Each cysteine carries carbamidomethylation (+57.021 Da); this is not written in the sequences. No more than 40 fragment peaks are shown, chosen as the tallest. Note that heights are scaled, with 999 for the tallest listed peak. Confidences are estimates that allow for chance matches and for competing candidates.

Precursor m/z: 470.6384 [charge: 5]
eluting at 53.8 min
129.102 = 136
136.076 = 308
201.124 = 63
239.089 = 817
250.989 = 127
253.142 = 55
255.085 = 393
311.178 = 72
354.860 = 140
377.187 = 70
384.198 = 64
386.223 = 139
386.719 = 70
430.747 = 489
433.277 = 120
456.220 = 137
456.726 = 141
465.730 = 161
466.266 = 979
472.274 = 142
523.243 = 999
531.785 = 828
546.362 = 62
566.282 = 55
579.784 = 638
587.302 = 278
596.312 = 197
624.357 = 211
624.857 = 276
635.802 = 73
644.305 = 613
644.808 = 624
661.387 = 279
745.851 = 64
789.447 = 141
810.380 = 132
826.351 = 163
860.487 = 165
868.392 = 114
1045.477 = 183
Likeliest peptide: KHELMQYDLEMAAQDLASKK
Estimated probability: 99%
Modifications: none | Matched intensity: 72% | Organism: Homo sapiens | Stretches of unproven order: K1-Q6, A17-K20
What each peak is: y1-H2O+ = 129.10, imm(Y) = 136.08, y9+++ = 311.18, y10+++ = 354.86, b6++ = 384.20, y7-H2O++ = 386.22, y8++ = 430.75, y4+ = 433.28, b7-H2O++ = 456.73, b7++ = 465.73, y9++ = 466.27, b8++ = 523.24, y10++ = 531.79, y5+ = 546.36, b9++ = 579.78, y11-H2O++ = 587.30, y11++ = 596.31, b10++ = 644.31, b10++ isotope = 644.81, y6+ = 661.39, y7+ = 789.45, y8+ = 860.49, b8+ = 1045.48

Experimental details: Biological source: Homo sapiens. Protein cleavage by trypsin. Fragmentation used: HCD.